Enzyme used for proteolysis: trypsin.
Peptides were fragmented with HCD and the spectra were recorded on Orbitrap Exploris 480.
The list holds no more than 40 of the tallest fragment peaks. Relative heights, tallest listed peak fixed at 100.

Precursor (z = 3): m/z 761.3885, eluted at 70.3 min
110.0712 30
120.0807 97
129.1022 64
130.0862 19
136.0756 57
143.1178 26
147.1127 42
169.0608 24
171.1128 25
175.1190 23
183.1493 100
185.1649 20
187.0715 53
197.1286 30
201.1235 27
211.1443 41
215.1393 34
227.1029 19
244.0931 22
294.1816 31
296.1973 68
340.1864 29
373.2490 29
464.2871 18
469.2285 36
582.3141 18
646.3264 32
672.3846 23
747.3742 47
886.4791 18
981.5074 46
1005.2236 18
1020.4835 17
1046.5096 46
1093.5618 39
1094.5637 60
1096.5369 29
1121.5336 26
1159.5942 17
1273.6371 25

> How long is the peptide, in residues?
It contains 20 residues.

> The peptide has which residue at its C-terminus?
K = lysine.

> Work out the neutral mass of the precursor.
With 1.00728 as the proton mass, (m/z − 1.00728) × 3 = 2281.144 Da.

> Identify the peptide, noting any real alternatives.
EGLPIEEIQNLC[Carbamidomethyl]DVHAAVFK 0.99

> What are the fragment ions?
m/z 147.1127: y1
m/z 294.1816: y2
m/z 197.1286: y3(2+)
m/z 464.2871: y4
m/z 672.3846: y6
m/z 886.4791: y8
m/z 1046.5096: y9
m/z 1159.5942: y10
m/z 1273.6371: y11
m/z 187.0715: b2
m/z 129.1022: y1-18
m/z 130.0862: y1-17
m/z 169.0608: b2-18
m/z 340.1864: int PIE
m/z 469.2285: int PIEE
m/z 582.3141: int PIEEI
m/z 110.0712: imm(H)
m/z 120.0807: imm(F)